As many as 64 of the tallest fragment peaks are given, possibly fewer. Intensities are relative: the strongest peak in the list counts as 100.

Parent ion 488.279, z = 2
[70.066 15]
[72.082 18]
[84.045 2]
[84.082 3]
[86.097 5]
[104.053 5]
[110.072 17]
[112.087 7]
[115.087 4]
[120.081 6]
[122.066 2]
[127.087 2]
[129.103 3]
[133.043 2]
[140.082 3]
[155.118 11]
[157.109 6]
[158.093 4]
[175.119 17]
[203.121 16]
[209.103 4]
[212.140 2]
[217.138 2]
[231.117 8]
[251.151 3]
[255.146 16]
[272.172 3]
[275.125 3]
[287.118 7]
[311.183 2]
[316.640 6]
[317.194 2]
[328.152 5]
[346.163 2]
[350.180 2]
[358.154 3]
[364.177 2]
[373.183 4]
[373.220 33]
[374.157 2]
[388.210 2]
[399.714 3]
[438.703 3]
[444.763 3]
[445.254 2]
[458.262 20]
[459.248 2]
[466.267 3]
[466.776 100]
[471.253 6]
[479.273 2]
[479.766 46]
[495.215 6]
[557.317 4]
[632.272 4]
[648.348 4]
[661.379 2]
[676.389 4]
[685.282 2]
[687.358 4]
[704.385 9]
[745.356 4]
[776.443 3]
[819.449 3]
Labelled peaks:
m/z 175.119: y1+
m/z 272.172: y2+
m/z 648.348: y5+
m/z 819.449: y6+
m/z 557.317: b4+
m/z 704.385: b5+
m/z 157.109: y1-H2O+
m/z 158.093: y1-NH3+
m/z 255.146: y2-NH3+
m/z 311.183: b2-NH3+
m/z 687.358: b5-NH3+
m/z 676.389: a5+
m/z 479.273: prec-H2O++
m/z 479.766: prec-NH3++
m/z 70.066: imm. P
m/z 84.045: imm. Q-NH3
m/z 112.087: imm. R-NH3
m/z 120.081: imm. F
Best candidate: RK[+43.0058]QTFPR
ID confidence: 0.90
Chemical formula: C42H70N16O11 | Calculated monoisotopic mass: 974.5410 Da | Share of listed intensity explained: 31% | Cleavages seen: 5 of 6 | Organism: Candidatus Nitrospira | Observed mass: 974.543 Da

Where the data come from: The sample comes from Candidatus Nitrospira inopinata. Peptides were produced with trypsin as the protease. The spectra come from Q Exactive HF, and fragmentation was by HCD.